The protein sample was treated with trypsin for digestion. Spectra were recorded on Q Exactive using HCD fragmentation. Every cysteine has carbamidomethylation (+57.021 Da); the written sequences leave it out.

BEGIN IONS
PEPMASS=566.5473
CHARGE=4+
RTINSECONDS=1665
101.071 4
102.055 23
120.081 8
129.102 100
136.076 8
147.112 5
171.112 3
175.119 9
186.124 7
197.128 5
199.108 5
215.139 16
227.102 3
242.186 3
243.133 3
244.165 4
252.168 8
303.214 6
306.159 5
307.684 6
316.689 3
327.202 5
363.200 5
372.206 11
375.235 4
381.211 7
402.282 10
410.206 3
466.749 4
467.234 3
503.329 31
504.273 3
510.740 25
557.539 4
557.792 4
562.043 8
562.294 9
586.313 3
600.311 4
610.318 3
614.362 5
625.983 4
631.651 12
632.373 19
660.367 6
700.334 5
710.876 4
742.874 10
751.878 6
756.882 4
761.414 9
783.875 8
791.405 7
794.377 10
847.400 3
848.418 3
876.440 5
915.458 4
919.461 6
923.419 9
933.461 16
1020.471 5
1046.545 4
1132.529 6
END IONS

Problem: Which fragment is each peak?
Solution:
- a1, 102.06
- imm F, 120.08
- y1-H2O, 129.10
- y1, 147.11
- internal LG, 171.11
- internal PT, 199.11
- a2, 215.14
- internal LK, 242.19
- b2, 243.13
- y4++, 252.17
- y2, 303.21
- y5-H2O++, 307.68
- y5++, 316.69
- internal KPT, 327.20
- y6-H2O++, 372.21
- y6++, 381.21
- y3, 402.28
- y8++, 467.23
- y4, 503.33
- prec-H2O++++, 562.04
- prec-NH3++++, 562.29
- b10-H2O++, 600.31
- y5-H2O, 614.36
- y16+++, 631.65
- y5, 632.37
- internal PTKPM[+15.9949]Q[+0.9840], 700.33
- b13-H2O++, 742.87
- b13++, 751.88
- y6, 761.41
- y13++, 783.88
- y7, 876.44
- y8-H2O, 915.46
- y8, 933.46
- y9, 1046.55

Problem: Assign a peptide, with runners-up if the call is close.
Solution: ELKPTKPM[+15.9949]Q[+0.9840]FLGDEETVRK
Chance of being right: 0.90

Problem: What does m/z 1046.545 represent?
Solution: m/z 1046.545 is assigned as y9, that is, the last 9 residues (LGDEETVRK), charge 1+.

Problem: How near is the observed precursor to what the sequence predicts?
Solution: With a calculated m/z of 566.5464, the error comes to +1.5 ppm.